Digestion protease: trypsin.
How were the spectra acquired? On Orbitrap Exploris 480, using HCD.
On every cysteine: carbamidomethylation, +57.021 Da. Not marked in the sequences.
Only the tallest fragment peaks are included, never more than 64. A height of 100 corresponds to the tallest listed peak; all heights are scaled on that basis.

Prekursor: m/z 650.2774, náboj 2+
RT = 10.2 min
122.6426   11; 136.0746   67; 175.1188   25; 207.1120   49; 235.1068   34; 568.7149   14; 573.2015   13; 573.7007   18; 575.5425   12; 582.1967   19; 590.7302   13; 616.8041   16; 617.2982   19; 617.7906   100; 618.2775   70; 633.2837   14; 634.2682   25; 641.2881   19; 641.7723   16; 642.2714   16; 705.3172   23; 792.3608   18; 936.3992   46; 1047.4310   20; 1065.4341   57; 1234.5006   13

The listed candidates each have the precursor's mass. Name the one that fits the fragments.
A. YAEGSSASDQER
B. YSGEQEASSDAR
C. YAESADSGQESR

It's A: YAEGSSASDQER. b and y ions that find a matching peak: 7 for A, 1 for B and 4 for C.

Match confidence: 99%
Assigned peaks:
- immonium Y, 136.0746
- y1, 175.1188
- a2, 207.1120
- b2, 235.1068
- y5, 634.2682
- p-NH3++, 641.7723
- p-NH3++ iso1, 642.2714
- y6, 705.3172
- y7, 792.3608
- y9, 936.3992
- y10-H2O, 1047.4310
- y10, 1065.4341